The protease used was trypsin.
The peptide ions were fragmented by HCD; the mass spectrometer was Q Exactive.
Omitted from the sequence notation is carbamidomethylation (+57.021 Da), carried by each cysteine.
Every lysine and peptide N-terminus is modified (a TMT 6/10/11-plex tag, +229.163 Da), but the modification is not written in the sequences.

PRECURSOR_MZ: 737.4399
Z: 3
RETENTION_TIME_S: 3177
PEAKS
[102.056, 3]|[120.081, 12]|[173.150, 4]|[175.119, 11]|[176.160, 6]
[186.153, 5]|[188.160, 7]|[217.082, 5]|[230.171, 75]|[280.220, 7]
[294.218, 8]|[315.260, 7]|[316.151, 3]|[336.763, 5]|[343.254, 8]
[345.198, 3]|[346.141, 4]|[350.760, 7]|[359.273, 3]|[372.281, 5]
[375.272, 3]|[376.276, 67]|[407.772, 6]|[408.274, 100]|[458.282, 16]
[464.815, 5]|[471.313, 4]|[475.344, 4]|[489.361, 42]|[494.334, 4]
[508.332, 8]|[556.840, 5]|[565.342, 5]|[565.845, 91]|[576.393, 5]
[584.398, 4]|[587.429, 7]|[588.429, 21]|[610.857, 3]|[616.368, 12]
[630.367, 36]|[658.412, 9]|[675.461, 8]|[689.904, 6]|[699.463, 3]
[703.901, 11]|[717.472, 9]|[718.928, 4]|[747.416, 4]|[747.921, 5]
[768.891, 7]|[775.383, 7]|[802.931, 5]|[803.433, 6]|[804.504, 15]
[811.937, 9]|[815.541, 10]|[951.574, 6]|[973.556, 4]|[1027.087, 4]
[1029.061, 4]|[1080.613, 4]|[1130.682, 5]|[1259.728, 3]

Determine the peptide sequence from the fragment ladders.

The precursor at m/z 737.4399, charge 3+, has a neutral mass of 2209.298 Da.

We read the y series from the C-terminus, starting from water plus a proton (19.018):
y1 376.276: +357.258 = K(+229.16)
y2 489.361: +113.085 = L/I
y3 588.429: +99.068 = V
y4 717.472: +129.043 = E
y5 804.504: +87.032 = S
y6 951.574: +147.070 = F
y7 1080.613: +129.039 = E
Between the last y ion and the whole peptide (MH+): 1129.69 = residues not identified by this step

b ions in order from the N-terminus, measured from a proton (1.007):
b1 587.429: +586.422 = K(+229.16) with the terminal +229.16
b3 815.541: +228.112 = possibly D + L/I, or E + V, or M + P (order not shown)
b(n) 1130.682: +315.141 = possibly E + W (order not shown)
b(n) 1259.728: +129.046 = E

So far the sequence reads K[228.112][315.141]EFSEVLK, with masses in place of the unread parts. Leu and Ile weigh the same, so both are written L.

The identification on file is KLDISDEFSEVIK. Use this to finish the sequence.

- LD: calculated 228.111, observed 228.112
- ISD: calculated 315.143, observed 315.141
The whole peptide comes to 2209.281 Da, against 2209.298 measured.

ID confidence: 0.90
Ion assignments: b3^2 408.274, b6^2 565.845, intact tag 230.171, y1 376.276, y2 489.361, b7^2 630.367, y3 588.429, y5 804.504, imm(F) 120.081, b8^2 703.901, b3 815.541, b10^2 811.937, y4 717.472, b1^2 294.218, b5^2 508.332, b1 587.429, b2^2 350.760, y6 951.574, b10-H2O^2 iso1 803.433, b6 1130.682, b10-H2O^2 802.931, b6-H2O^2 556.840, b9^2 iso1 747.921, int SE 217.082, b4^2 464.815, b9^2 747.416, y7 1080.613, b7 1259.728, imm(E) 102.056, int DIS 316.151, y4-H2O 699.463